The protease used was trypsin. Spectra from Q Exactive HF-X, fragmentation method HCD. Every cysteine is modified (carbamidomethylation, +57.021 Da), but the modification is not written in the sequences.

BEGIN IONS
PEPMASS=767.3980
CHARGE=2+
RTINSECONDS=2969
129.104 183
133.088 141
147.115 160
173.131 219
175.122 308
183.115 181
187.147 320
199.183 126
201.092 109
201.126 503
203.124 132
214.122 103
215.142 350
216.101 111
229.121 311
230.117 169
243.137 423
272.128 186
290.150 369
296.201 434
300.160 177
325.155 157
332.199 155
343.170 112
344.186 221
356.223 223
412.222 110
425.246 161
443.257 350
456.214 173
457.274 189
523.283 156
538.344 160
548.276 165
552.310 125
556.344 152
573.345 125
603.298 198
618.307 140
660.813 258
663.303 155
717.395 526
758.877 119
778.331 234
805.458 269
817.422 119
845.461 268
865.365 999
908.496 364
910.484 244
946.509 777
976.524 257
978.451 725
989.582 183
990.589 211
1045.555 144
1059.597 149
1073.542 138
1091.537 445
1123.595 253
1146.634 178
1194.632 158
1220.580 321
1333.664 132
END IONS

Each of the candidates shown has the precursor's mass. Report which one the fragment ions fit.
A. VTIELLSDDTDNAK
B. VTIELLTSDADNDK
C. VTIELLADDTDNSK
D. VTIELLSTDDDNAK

Answer: A (VTIELLSDDTDNAK).

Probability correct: 0.99
Ions assigned: 129.104 -> y1-H2O+, 147.115 -> y1+, 173.131 -> a2+, 183.115 -> b2-H2O+, 201.126 -> b2+, 296.201 -> b3-H2O+, 332.199 -> y3+, 344.186 -> internal TIE, 356.223 -> internal IEL, 425.246 -> b4-H2O+, 443.257 -> b4+, 457.274 -> internal TIEL, 548.276 -> y5+, 556.344 -> b5+, 663.303 -> y6+, 758.877 -> precursor-NH3++, 778.331 -> y7+, 865.365 -> y8+, 978.451 -> y9+, 1091.537 -> y10+, 1220.580 -> y11+, 1333.664 -> y12+